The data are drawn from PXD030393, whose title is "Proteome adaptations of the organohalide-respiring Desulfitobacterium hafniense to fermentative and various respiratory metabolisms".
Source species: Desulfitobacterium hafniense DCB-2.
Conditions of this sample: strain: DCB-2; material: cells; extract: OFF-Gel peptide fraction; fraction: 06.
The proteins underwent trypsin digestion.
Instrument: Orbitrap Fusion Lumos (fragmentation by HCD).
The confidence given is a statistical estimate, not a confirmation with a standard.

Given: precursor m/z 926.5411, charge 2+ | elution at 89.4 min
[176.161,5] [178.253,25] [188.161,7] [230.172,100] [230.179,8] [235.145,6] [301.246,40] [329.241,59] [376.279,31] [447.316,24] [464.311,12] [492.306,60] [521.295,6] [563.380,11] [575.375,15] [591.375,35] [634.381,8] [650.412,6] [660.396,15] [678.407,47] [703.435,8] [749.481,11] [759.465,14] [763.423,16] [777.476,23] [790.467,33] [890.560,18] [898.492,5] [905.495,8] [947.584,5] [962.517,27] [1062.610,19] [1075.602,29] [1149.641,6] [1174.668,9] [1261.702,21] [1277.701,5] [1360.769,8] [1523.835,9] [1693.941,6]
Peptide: [TMT6plex]-VYVSVLGDSQQAK[TMT6plex]
Est. probability: 99%
Next best: none
Chemical formula: C77[13C]8H140N18[15N]2O25
Explained intensity: 88%
Backbone bonds with an ion: 12 of 12
Protein: Ribosome-binding factor A (rbfA, B8FR05)
Residues: 49-61
Species: Desulfitobacterium hafniense
Stretches of unproven order: none
Fragment matches:
ion	m/z
cleaved tag	230.172
b2	492.306
b1	329.241
b4	678.407
a1	301.246
b3	591.375
y5	790.467
y1	376.279
y8	1075.602
y7	962.517
y2	447.316
b5	777.476
y10	1261.702
b8	1062.610
b6	890.560
y3	575.375
b4-H2O	660.396
b5-H2O	759.465
a2	464.311
a5	749.481
a3	563.380
y9	1174.668
y12	1523.835
y11	1360.769
y6	905.495
y4	703.435
a4	650.412
b9	1149.641
b7	947.584
b10	1277.701